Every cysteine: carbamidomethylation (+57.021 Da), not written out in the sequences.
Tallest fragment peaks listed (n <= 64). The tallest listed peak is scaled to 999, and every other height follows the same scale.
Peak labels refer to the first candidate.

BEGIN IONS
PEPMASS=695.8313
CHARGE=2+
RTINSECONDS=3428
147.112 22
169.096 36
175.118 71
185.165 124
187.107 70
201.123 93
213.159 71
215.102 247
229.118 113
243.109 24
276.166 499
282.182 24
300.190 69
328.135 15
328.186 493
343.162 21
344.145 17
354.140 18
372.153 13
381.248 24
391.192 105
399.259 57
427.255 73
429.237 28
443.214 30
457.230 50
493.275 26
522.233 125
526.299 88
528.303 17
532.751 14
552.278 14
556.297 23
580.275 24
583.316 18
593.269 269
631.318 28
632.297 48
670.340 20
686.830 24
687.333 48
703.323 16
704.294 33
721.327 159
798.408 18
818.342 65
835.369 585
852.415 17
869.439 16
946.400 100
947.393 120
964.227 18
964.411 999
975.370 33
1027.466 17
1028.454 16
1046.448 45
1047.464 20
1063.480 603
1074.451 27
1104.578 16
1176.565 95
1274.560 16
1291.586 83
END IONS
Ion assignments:
175.118	y1
185.165	IV-CO internal
187.107	a2
201.123	DI-CO internal
213.159	IV internal
215.102	b2
229.118	DI internal
243.109	NQ internal
276.166	y2
300.190	a3
328.186	b3
343.162	VEN internal
354.140	ENQ-H2O internal
372.153	ENQ internal
391.192	y3
399.259	a4
427.255	b4
457.230	DIVE internal
522.233	y4
528.303	a5
556.297	b5
580.275	y10-NH3 2+
593.269	y5
670.340	b6
686.830	p-H2O 2+
703.323	y6-H2O
704.294	y6-NH3
721.327	y6
818.342	y7-NH3
835.369	y7
852.415	b8-NH3
869.439	b8
946.400	y8-H2O
947.393	y8-NH3
964.411	y8
1046.448	y9-NH3
1063.480	y9
1176.565	y10
1274.560	y11-NH3
1291.586	y11
Proposed sequence: VDIVENQAMDTR, 99%
Modified residues: none; Molecular formula: C56H95N17O22S; Precursor mass error: -5.6 ppm; Explained intensity: 90%; Bonds covered: 11 of 11; Observed mass: 1389.648 Da; Residues whose order the peaks leave open: none

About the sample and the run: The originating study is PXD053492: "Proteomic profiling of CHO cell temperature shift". The sample was taken from Cricetulus griseus. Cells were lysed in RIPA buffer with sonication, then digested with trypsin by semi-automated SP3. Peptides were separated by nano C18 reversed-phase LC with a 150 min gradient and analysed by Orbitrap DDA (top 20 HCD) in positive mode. The sample: strain: CHO-K1 (monoclonal antibody producing); material: cells; medium: SFM-II; treatment: temperature shift to 31 °C. Proteins were cut into peptides with trypsin. Setup: Orbitrap Eclipse, HCD.